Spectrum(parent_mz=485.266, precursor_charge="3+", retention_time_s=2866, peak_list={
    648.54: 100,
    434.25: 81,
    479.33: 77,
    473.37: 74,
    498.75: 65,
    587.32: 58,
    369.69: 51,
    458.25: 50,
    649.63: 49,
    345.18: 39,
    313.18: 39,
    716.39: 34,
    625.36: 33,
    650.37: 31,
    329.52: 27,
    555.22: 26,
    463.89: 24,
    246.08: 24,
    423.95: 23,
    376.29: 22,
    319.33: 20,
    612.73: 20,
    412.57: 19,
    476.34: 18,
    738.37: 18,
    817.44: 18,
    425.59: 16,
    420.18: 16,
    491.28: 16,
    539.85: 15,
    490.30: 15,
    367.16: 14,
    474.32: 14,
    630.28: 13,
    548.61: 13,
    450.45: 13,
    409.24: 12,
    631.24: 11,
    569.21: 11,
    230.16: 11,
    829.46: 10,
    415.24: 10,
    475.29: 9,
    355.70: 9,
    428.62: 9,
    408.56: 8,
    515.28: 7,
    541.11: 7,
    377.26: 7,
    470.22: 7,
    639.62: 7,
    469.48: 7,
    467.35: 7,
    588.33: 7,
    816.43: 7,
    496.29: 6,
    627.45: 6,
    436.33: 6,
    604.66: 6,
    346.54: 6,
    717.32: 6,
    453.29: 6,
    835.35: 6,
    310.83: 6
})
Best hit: [+229.1629]-HEELEELVAR
Confidence: firm, 99%
Intensity explained: 46%
Bonds covered: 8 of 9
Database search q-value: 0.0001
Measured neutral mass: 1452.776 Da
Stretches of unproven order: A9-R10
Assignments: 246.08 is y2, 345.18 is y3, 458.25 is y4, 587.32 is y5, 716.39 is y6, 829.46 is y7, 415.24 is y7^2, 367.16 is b1, 496.29 is b2, 625.36 is b3, 313.18 is b3^2, 738.37 is b4, 369.69 is b4^2, 434.25 is b5^2, 498.75 is b6^2, 555.22 is b7^2, 479.33 is precursor-H2O^3, 588.33 is y5 13C, 717.32 is y6 13C

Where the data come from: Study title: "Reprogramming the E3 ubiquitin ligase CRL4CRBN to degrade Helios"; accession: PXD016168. Source organism: Homo sapiens. The sample: run type: fraction series; strain: Jurkat; material: cells; health: T-cell acute lymphoblastic leukemia cell line; time: 4 hours; tmt channels: vehicle (DMSO) x3, ALV1 1 µM, ALV2 1 µM; fraction: 6. Digestion: trypsin. The instrument in this experiment was Orbitrap Fusion Lumos; ions were fragmented by CID. Fragment tolerance: 0.5 m/z.